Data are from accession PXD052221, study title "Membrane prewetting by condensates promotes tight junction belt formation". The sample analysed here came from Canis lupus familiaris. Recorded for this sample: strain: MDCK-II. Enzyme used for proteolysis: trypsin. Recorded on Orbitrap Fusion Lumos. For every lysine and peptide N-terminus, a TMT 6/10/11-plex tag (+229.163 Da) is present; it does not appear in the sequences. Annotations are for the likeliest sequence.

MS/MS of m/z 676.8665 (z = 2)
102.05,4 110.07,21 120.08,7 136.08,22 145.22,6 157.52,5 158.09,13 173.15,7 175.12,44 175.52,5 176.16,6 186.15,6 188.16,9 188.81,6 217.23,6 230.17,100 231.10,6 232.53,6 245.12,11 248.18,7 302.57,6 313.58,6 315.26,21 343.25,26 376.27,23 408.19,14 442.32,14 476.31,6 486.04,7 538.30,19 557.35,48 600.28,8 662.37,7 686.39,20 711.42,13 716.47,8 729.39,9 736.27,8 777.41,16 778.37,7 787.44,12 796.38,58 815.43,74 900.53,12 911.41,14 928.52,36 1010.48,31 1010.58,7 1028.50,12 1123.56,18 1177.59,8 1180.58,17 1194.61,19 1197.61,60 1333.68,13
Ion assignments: 230.17 (whole tag), 815.43 (b5), 796.38 (y6), 557.35 (b3), 175.12 (y1), 928.52 (b6), 1010.48 (y8), 343.25 (b1), 136.08 (imm Y), 315.26 (a1), 686.39 (b4), 538.30 (y4), 911.41 (y7), 442.32 (b2), 408.19 (y3-NH3), 158.09 (y1-NH3), 787.44 (a5), 900.53 (a6), 245.12 (y2-NH3), 778.37 (y6-H2O), 102.05 (imm E)
Hits:
- LVDEELYSR (very high, 99%)
Modifications: only the fixed ones
Chemical formula: C57[13C]4H98N13[15N]O20
Monoisotopic mass: 1351.7186 Da
Precursor mass error: -0.1 ppm
Explained intensity: 62%
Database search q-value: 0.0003
Source protein: Ubiquitin-like modifier-activating enzyme 7 (UBA7, A0A8C0NL23)
Species: Canis lupus
Measured neutral mass: 1351.718 Da